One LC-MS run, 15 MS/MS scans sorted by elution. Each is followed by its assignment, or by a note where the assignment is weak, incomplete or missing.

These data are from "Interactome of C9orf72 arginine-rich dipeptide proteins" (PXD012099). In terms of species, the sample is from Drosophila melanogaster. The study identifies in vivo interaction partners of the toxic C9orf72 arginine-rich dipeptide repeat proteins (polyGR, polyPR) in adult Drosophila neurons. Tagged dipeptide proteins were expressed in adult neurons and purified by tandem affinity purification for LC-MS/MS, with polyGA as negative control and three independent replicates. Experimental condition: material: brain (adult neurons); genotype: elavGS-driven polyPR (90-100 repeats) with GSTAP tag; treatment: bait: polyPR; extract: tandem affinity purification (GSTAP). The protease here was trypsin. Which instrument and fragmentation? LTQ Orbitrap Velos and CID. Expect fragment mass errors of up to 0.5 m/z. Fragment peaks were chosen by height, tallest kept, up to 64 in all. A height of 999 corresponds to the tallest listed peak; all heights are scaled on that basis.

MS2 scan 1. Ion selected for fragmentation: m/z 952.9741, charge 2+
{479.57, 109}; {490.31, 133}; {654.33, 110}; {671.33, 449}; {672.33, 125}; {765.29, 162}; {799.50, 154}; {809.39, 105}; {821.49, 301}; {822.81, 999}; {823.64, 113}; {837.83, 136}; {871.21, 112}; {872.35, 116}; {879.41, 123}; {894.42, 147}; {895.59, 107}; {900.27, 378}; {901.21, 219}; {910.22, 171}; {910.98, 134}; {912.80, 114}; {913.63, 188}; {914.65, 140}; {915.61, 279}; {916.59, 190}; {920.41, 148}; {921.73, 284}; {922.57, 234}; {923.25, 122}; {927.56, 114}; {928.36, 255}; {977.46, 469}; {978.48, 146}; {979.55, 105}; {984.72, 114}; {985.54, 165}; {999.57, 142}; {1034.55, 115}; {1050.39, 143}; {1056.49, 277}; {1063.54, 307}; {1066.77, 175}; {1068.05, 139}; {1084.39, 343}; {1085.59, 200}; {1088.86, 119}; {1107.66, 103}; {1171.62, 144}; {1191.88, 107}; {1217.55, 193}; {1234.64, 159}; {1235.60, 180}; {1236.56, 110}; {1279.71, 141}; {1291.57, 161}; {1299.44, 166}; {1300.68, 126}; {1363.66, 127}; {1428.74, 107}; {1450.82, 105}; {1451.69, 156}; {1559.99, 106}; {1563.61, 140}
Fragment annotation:
  821.49 y7
  920.41 y8 +V
  977.46 y9 +G
  1234.64 y11 +QE
  1363.66 y12 +E
  1450.82 y13 +S
  1563.61 y14 +L
  671.33 b5
  799.50 b6 +Q
  928.36 b7 +E
  985.54 b8 +G
  1084.39 b9 +V
  1171.62 b10 +S
  1299.44 b11 +Q
  1217.55 y11-NH3
  654.33 b5-NH3
  672.33 b5 isotope
  978.48 y9 isotope
Assignment: (cam)-RQLSEQEGVSQQTTTR
How sure: likely
Close rivals: none

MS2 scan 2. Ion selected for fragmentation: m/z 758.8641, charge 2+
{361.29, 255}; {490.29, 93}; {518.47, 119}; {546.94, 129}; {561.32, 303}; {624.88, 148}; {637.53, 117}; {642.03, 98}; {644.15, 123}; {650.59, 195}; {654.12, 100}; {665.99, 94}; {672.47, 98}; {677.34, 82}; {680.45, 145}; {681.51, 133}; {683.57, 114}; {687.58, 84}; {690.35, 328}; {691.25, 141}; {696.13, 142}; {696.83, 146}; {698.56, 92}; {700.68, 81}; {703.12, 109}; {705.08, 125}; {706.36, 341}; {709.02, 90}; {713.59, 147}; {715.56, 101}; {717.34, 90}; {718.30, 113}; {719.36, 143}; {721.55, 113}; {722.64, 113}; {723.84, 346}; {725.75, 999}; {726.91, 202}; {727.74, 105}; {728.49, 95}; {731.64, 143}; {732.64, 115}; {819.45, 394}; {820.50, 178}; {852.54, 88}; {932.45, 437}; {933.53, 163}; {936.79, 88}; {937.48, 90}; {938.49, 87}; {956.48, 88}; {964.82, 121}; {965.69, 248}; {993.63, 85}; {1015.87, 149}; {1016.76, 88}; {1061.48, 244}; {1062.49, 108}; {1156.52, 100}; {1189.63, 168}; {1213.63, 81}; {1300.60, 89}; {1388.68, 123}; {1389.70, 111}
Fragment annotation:
  361.29 y2 +E(cam)R
  490.29 y3 +E
  561.32 y4 +A
  690.35 y5 +E
  819.45 y6 +E
  932.45 y7 +L
  1061.48 y8 +E
  1189.63 y9 +Q
  1388.68 y11 +AQ
  698.56 b6
  956.48 b8 +EE
  1156.52 b10 +AE
  1300.60 y10-NH3
  680.45 b6-H2O
  691.25 y5 isotope
  820.50 y6 isotope
  933.53 y7 isotope
  1062.49 y8 isotope
  1389.70 y11 isotope
Assignment: KAQQELEEAEE(cam)R
How sure: toss-up
Close rivals: KAQQELEEAE(cam)ER, long shot
The peaks do not settle the modification site.

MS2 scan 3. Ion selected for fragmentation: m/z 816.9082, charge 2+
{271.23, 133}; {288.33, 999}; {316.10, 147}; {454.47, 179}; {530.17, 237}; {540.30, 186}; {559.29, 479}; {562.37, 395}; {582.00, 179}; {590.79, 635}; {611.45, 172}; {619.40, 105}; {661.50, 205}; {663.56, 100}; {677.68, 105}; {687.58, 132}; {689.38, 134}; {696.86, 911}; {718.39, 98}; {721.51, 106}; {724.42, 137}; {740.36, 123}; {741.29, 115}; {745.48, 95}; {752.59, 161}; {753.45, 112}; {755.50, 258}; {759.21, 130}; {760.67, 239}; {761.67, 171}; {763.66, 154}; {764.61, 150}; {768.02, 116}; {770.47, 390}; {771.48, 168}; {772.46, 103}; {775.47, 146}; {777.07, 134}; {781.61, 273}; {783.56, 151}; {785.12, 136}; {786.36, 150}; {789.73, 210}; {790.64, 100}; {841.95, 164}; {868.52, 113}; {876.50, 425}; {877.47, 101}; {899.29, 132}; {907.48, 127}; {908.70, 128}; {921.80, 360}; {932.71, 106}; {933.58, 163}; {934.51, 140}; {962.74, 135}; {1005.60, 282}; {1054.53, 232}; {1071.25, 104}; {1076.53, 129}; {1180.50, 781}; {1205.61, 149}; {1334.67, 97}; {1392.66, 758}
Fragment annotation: nothing assigned
Assignment: no confident match

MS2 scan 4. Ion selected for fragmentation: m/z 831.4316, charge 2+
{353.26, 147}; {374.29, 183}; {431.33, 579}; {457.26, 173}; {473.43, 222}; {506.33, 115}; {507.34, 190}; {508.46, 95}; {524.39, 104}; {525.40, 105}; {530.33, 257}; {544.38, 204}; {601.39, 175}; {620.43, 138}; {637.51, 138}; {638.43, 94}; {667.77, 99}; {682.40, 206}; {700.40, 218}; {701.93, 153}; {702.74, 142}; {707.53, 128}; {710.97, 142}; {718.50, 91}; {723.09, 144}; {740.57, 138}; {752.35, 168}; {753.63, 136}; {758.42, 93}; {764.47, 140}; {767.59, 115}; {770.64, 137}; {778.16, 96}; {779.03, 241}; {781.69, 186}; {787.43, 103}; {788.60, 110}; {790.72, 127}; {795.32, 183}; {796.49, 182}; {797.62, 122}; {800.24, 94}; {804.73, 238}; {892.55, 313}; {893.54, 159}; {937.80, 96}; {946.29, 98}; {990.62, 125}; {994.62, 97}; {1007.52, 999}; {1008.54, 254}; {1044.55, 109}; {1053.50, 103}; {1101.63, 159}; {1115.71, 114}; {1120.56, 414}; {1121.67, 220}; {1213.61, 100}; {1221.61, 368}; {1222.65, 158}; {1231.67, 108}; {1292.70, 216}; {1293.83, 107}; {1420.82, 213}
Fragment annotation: nothing assigned
Assignment: unknown

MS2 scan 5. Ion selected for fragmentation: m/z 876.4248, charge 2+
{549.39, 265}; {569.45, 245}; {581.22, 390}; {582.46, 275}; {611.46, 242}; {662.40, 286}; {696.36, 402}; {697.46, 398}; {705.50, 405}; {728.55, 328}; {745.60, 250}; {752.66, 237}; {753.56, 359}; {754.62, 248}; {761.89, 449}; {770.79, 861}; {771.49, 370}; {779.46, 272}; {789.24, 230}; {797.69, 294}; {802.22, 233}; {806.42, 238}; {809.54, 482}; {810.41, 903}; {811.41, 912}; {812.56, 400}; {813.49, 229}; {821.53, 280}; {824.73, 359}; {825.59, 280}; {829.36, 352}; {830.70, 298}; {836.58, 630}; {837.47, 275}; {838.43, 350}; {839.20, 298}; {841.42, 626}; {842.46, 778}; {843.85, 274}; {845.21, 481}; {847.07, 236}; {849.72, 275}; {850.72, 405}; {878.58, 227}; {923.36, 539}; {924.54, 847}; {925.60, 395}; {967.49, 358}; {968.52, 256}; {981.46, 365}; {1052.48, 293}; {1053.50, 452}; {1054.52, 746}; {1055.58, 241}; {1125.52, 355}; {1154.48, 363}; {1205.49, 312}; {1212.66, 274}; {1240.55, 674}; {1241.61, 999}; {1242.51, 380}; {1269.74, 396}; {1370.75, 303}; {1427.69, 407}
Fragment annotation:
  581.22 y4
  696.36 y5 +D
  810.41 y6 +N
  923.36 y7 +L
  1052.48 y8 +E
  1240.55 y10 +ST
  829.36 b7
Assignment: VLIE(cam)STELNDDQYR
How sure: likely
Close rivals: (cam)-VLIESTELNDDQYR, long shot
The peaks do not settle the modification site.

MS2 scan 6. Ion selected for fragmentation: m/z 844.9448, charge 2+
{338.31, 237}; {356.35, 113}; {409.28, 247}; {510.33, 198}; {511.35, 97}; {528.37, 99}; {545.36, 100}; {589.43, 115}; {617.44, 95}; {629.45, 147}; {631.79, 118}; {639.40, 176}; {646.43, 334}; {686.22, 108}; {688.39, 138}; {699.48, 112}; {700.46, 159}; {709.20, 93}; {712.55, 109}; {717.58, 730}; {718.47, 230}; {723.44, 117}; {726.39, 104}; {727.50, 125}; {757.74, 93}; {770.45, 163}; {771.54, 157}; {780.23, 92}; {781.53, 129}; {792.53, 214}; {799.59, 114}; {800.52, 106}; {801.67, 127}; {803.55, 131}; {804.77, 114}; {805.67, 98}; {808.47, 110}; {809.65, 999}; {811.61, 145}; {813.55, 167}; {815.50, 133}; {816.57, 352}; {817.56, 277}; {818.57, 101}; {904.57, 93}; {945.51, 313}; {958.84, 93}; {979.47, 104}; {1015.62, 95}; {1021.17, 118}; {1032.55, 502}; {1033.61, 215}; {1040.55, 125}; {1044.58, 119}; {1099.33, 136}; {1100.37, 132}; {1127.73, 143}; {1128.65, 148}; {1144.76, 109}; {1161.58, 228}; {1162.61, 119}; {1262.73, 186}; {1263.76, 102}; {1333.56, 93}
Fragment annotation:
  545.36 y4
  646.43 y5 +T
  717.58 y6 +A
  816.57 y7 +V
  945.51 y8 +E
  1032.55 y9 +S
  1161.58 y10 +E
  1262.73 y11 +T
  1333.56 y12 +A
  356.35 b3 +(fo)-LLT
  528.37 b5 +AT
  1144.76 b11
  699.48 y6-H2O
  700.46 y6-NH3
  338.31 b3-H2O
  409.28 b4-H2O
  510.33 b5-H2O
  639.40 b6-H2O
  726.39 b7-H2O
  629.45 a6 or y5-NH3
  1015.62 y9-NH3 or a10
  718.47 y6 isotope
  1033.61 y9 isotope
  1162.61 y10 isotope
  1263.76 y11 isotope
Assignment: (fo)-LLTATESEVATQNRK
How sure: very likely
Close rivals: none
Modifications: formylation on the N-terminus; Precursor mass error: +0.6 ppm

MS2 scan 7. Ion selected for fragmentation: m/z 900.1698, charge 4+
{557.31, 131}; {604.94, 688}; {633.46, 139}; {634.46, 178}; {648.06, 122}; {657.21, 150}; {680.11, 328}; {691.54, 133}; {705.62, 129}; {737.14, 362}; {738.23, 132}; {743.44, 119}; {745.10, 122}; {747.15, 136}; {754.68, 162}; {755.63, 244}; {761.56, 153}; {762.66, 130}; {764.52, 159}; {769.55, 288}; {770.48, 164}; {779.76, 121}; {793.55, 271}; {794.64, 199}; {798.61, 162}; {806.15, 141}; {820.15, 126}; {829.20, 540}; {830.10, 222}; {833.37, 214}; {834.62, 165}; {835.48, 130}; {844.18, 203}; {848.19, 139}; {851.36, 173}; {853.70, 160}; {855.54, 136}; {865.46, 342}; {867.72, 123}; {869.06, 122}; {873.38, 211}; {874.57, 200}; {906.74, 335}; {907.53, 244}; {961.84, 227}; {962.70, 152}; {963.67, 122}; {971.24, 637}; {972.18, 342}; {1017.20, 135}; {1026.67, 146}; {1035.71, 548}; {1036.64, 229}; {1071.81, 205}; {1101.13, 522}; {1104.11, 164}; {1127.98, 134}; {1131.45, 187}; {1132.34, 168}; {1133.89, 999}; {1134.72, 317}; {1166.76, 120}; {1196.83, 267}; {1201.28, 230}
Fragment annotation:
  833.37 y7
  680.11 y12²⁺
  1196.83 b11
  764.52 b14²⁺ +DSE
  829.20 b15²⁺ +E
Assignment: VVVSFNVNHTVDSEEEPEIN(deam)PNADKPDLGEM(ox)R
How sure: long shot
Close rivals: VVVSFNVNHTVDSEEEPEINPN(deam)ADKPDLGEM(ox)R, long shot; VVVSFNVN(deam)HTVDSEEEPEINPNADKPDLGEM(ox)R, long shot; VVVSFN(deam)VNHTVDSEEEPEINPNADKPDLGEM(ox)R, long shot
The peaks do not settle the modification site.

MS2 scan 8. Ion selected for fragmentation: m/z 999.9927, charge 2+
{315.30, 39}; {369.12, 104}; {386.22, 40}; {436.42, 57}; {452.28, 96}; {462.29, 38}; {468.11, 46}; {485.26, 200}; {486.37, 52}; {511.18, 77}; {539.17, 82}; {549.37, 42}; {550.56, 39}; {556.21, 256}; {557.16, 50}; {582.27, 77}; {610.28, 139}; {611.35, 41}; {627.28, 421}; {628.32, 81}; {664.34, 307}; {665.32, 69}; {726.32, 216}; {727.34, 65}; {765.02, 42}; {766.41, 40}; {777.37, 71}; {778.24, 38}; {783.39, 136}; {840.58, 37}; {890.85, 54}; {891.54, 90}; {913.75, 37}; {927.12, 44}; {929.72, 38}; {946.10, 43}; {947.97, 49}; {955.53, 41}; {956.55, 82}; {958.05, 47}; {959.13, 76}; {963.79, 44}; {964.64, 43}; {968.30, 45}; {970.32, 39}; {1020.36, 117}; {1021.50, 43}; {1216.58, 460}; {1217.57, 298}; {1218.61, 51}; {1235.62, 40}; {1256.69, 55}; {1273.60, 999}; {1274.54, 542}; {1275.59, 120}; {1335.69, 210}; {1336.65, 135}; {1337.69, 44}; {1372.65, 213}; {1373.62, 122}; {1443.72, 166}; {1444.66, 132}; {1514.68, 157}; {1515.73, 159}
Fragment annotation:
  452.28 y3 +YNR
  664.34 y5 +PD
  777.37 y6 +L
  1020.36 y8 +EN
  1216.58 y10 +PV
  1273.60 y11 +G
  1372.65 y12 +V
  1443.72 y13 +A
  1514.68 y14 +A
  386.22 b3 +(cam)-C(cam)PA
  485.26 b4 +V
  556.21 b5 +A
  627.28 b6 +A
  726.32 b7 +V
  783.39 b8 +G
  1335.69 b13
  369.12 b3-NH3
  539.17 b5-NH3
  610.28 b6-NH3
  891.54 y7 or y17²⁺
  486.37 b4 isotope
  557.16 b5 isotope
  611.35 b6-NH3 isotope
  628.32 b6 isotope
  665.32 y5 isotope
  727.34 b7 isotope
  778.24 y6 isotope
  1021.50 y8 isotope
  1217.57 y10 isotope
  1274.54 y11 isotope
  1336.65 b13 isotope
  1373.62 y12 isotope
  1444.66 y13 isotope
  1515.73 y14 isotope
Assignment: (cam)-C(cam)PAVAAVGPVENLPDYNR
How sure: likely
Close rivals: none

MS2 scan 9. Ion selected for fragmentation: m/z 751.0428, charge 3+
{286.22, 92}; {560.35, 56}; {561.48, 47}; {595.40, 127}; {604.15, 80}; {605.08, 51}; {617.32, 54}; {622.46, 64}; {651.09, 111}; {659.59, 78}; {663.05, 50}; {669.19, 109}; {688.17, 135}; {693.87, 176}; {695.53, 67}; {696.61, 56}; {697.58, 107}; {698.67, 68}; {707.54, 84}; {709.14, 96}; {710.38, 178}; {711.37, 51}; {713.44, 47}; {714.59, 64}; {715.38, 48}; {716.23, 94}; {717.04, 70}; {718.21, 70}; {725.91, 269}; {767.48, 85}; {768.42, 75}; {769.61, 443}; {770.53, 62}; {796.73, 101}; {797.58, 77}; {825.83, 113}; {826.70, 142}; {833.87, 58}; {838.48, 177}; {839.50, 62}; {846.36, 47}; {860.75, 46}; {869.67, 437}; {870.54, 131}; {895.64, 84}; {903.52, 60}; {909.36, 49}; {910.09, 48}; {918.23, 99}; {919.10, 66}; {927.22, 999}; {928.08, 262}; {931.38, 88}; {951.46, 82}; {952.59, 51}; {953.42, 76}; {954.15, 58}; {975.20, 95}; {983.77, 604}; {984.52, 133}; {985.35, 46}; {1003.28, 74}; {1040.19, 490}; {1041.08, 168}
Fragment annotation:
  595.40 y4
  710.38 y5 +D
  838.48 y6 +Q
  951.46 y7 +L
  697.58 y11²⁺
  725.91 y12²⁺ +G
  769.61 y13²⁺ +S
  825.83 y14²⁺ +L
  869.67 y15²⁺ +S
  927.22 y16²⁺ +D
  983.77 y17²⁺ +L
  1040.19 y18²⁺ +L
  693.87 y18³⁺
  286.22 b3 +TAL
  714.59 b7
  651.09 b13²⁺
  707.54 b14²⁺ +L
  918.23 y16-H2O²⁺
  711.37 y5 isotope
  839.50 y6 isotope
  952.59 y7 isotope
Assignment: TALLDSLSGE(cam)KGALQDYQER
How sure: likely
Close rivals: none

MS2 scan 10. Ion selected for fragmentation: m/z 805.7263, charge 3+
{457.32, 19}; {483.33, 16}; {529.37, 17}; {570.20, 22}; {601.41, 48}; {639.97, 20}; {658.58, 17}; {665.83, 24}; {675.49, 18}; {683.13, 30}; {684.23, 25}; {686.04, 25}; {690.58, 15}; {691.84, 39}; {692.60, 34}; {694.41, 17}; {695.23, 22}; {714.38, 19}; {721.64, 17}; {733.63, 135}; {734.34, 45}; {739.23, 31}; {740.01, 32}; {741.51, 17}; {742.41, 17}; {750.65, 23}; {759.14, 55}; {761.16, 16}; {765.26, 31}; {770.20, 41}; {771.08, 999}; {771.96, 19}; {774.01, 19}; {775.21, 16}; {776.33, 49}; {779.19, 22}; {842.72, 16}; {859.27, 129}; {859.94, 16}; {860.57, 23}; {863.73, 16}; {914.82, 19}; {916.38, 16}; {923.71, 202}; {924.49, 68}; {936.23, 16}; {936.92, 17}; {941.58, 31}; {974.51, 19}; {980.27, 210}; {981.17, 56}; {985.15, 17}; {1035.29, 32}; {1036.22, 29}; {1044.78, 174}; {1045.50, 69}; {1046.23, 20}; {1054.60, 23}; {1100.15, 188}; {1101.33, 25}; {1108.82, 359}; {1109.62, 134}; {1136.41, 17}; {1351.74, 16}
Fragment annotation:
  1045.50 y10
  601.41 y11²⁺ +R
  665.83 y12²⁺ +E
  759.14 y13²⁺ +E(cam)
  923.71 y16²⁺ +EEA
  980.27 y17²⁺ +L
  1044.78 y18²⁺ +E
  1108.82 y19²⁺ +Q
  570.20 b5
  686.04 b11²⁺
  779.19 b13²⁺ +AD
  733.63 y19-H2O³⁺
  859.27 y15²⁺ or y8
Assignment: AQQELEEAE(cam)ERADLAEQAISK
How sure: long shot
Close rivals: AQQELEEAEE(cam)RADLAEQAISK, long shot; AQQELE(cam)EAEERADLAEQAISK, long shot; AQQELEE(cam)AEERADLAEQAISK, long shot
The peaks do not settle the modification site.

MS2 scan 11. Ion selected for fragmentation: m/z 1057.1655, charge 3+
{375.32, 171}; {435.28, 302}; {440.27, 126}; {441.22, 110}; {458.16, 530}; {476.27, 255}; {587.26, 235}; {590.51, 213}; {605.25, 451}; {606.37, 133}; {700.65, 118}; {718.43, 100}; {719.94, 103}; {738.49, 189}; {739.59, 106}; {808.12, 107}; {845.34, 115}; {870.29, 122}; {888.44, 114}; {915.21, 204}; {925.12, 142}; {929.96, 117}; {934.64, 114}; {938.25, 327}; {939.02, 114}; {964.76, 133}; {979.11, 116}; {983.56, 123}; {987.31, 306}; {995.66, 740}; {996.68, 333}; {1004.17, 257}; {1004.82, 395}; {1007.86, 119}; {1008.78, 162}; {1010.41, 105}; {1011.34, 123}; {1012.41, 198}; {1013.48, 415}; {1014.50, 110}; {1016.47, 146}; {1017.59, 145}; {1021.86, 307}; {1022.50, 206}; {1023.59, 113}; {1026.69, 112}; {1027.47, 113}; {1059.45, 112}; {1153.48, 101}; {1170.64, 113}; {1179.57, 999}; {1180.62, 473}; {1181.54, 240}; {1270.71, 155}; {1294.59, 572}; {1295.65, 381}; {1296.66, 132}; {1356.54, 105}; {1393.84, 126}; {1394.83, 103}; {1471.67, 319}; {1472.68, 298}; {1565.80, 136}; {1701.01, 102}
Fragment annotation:
  476.27 y4
  738.49 y6 +YV
  1179.57 y10
  590.51 y10²⁺
  1294.59 y11 +D
  1393.84 y12 +V
  1170.64 b11
  1356.54 b13 +VS
  888.44 b17²⁺
  938.25 b18²⁺ +V
  995.66 b19²⁺ +D
  1153.48 b11-NH3
  1027.47 a10
  739.59 y6 isotope
  1180.62 y10 isotope
  1394.83 y12 isotope
Assignment: TDKHPASNFGDVSTFGNVDPTNEYVISTR via the M+1 peak
How sure: likely
Close rivals: TDKHPASNFGDVSTFGNVDPTN(deam)EYVISTR, long shot; TDKHPASNFGDVSTFGN(deam)VDPTNEYVISTR, long shot

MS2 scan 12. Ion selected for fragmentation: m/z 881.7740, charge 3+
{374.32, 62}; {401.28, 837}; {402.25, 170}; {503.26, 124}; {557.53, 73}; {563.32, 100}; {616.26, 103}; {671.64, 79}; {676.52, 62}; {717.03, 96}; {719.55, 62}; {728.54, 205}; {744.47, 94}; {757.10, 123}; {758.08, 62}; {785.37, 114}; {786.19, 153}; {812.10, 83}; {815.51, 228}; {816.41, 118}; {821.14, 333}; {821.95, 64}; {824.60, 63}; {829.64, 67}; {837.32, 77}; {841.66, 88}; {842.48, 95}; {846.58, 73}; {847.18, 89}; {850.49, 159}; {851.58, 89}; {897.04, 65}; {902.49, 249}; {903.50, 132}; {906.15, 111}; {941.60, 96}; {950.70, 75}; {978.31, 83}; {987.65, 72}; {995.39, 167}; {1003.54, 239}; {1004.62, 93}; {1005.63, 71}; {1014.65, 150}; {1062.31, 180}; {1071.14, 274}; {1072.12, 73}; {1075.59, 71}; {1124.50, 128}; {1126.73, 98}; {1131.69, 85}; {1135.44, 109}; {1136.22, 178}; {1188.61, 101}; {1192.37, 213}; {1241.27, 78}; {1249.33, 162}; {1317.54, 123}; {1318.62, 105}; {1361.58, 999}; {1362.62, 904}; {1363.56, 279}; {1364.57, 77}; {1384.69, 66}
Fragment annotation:
  374.32 y3 +LNK
  503.26 y4 +E
  616.26 y5 +I
  744.47 y6 +Q
  815.51 y7 +A
  902.49 y8 +S
  1003.54 y9 +T
  1131.69 y11 +GA
  1188.61 y12 +G
  1384.69 b11
  728.54 b12²⁺ +A
  757.10 b13²⁺ +G
  785.37 b14²⁺ +G
  821.14 b15²⁺ +A
  950.70 b18²⁺ +TSA
  1014.65 b19²⁺ +Q
  1071.14 b20²⁺ +I
  1135.44 b21²⁺ +E
  1249.33 b23²⁺ +LN
  995.39 b8-H2O
  719.55 b12-H2O²⁺
  812.10 b15-H2O²⁺
  906.15 b17-H2O²⁺
  941.60 b18-H2O²⁺
  1126.73 b9 or b21-H2O²⁺
  1192.37 b22²⁺ or y22-H2O²⁺
  816.41 y7 isotope
  903.50 y8 isotope
  1004.62 y9 isotope
Assignment: ELEELGE(cam)RLEEAGGATSAQIELNK
How sure: toss-up
Close rivals: ELEELGERLE(cam)EAGGATSAQIELNK, long shot; ELEELGERLEE(cam)AGGATSAQIELNK, long shot
The peaks do not settle the modification site.

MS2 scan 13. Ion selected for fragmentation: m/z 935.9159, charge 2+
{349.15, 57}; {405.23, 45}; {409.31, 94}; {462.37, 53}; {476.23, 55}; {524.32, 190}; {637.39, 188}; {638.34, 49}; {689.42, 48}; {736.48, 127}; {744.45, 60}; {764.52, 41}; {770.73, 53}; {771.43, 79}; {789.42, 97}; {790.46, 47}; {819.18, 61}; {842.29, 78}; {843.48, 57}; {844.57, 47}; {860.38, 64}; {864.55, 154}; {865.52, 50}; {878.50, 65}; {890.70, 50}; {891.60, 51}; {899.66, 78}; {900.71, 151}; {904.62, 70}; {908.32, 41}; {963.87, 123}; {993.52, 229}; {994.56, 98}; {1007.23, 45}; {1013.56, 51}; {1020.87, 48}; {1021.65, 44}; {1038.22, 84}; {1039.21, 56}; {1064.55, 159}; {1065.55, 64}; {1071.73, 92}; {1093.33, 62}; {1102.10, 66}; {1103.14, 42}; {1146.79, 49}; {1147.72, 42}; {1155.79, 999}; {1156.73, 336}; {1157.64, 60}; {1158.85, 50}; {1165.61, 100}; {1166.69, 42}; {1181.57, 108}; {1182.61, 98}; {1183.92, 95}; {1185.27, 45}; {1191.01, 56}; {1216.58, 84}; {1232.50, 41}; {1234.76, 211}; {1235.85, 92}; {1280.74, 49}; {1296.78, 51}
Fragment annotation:
  409.31 y3 +SFR
  524.32 y4 +D
  637.39 y5 +I
  736.48 y6 +V
  864.55 y7 +Q
  993.52 y8 +E
  1064.55 y9 +A
  1165.61 y10 +T
  1280.74 y11 +D
  878.50 b8
  789.42 b7-H2O
  860.38 b8-H2O
  1216.58 b11-H2O
  638.34 y5 isotope
  790.46 b7-H2O isotope
  865.52 y7 isotope
  994.56 y8 isotope
  1065.55 y9 isotope
  1166.69 y10 isotope
Assignment: (cam)-ESTDTDTAEQVIDSFR
How sure: long shot
Close rivals: ESTD(cam)TDTAEQVIDSFR, long shot; E(cam)STDTDTAEQVIDSFR, long shot
The peaks do not settle the modification site.

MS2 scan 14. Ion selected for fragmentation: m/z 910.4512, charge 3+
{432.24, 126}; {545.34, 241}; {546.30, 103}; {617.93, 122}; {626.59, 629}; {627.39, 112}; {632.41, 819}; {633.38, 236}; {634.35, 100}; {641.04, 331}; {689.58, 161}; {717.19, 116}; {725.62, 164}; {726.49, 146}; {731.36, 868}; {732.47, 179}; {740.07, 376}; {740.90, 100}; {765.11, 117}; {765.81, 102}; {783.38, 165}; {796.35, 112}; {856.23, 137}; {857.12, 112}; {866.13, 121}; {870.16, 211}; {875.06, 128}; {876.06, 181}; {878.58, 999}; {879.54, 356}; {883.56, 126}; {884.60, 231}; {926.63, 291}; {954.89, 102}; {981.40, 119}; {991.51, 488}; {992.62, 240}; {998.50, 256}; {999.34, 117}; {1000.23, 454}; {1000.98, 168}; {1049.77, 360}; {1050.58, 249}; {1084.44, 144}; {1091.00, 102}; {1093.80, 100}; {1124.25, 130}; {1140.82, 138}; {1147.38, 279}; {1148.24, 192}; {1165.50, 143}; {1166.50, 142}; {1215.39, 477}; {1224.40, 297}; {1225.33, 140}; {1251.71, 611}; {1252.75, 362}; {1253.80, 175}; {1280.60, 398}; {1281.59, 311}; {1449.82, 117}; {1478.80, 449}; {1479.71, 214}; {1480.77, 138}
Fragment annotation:
  432.24 y3 +EQR
  545.34 y4 +L
  632.41 y5 +S
  731.36 y6 +V
  878.58 y7 +F
  991.51 y8 +L
  1251.71 y10 +PY
  626.59 y10²⁺
  1449.82 y12 +PT
  725.62 y12²⁺
  783.38 y13²⁺ +D
  876.06 y14²⁺ +E(cam)
  1165.50 b10
  1280.60 b11 +D
  641.04 b11²⁺
  689.58 b12²⁺ +P
  1478.80 b13 +T
  740.07 b13²⁺
  870.16 b15²⁺ +PY
  926.63 b16²⁺ +L
  1000.23 b17²⁺ +F
  1049.77 b18²⁺ +V
  1140.82 b20-H2O²⁺
  546.30 y4 isotope
  633.38 y5 isotope
  732.47 y6 isotope
  879.54 y7 isotope
  992.62 y8 isotope
  1281.59 b11 isotope
  1479.71 b13 isotope
Assignment: PKPVANQEDE(cam)DPTPYLFVSLEQR
How sure: long shot
Close rivals: PKPVANQED(cam)EDPTPYLFVSLEQR, long shot; PKPVANQE(cam)DEDPTPYLFVSLEQR, long shot; (cam)-PKPVANQEDEDPTPYLFVSLEQR, long shot
The peaks do not settle the modification site.

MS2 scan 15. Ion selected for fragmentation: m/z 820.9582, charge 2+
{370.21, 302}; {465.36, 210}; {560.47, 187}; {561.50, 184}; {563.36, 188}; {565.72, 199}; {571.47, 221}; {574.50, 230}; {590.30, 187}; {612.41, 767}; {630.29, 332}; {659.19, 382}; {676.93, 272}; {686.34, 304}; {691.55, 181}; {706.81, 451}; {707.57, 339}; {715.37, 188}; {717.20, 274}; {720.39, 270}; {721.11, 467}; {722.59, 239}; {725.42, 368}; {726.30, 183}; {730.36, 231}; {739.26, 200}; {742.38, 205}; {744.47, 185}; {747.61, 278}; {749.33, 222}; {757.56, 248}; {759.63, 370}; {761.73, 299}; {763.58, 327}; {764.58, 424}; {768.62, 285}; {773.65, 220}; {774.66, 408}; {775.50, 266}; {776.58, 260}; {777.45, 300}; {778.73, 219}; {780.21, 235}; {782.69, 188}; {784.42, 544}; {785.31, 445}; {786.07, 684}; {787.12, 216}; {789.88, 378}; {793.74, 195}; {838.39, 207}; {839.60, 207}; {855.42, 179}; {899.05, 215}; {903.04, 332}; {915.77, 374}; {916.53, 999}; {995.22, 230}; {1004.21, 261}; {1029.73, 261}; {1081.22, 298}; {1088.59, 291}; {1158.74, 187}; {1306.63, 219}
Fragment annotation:
  916.53 y9
  1029.73 y10 +I
  1158.74 y11 +E
  370.21 b3 +(fo)-IID
  612.41 b5 +LE
  725.42 b6 +I
  1306.63 b12
  465.36 b4-H2O
  726.30 b6 isotope
Assignment: (fo)-IIDLEINPVTGLTSK
How sure: long shot
Close rivals: none